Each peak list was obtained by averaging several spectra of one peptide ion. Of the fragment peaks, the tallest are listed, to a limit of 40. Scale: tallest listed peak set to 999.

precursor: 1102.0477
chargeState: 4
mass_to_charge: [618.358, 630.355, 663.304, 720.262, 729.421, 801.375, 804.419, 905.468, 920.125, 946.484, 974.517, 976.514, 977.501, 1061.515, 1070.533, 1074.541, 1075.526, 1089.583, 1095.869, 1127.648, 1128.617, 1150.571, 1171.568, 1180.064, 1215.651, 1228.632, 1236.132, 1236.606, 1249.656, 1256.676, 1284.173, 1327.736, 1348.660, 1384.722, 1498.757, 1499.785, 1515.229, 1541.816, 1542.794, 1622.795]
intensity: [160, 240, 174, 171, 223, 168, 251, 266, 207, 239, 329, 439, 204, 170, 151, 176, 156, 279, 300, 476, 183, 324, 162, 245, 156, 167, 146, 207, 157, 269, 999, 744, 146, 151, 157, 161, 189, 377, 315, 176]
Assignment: ETLFLHNILC(+57.02)GAKPEEDYIDLLNGEAAMSAIATADAATLSR, weak
Ions assigned:
y6	618.358
y8	804.419
y9	905.468
y11	1089.583
b20++	1180.064
b21++	1236.606

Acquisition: The sample material stems from Escherichia coli. These are HCD spectra.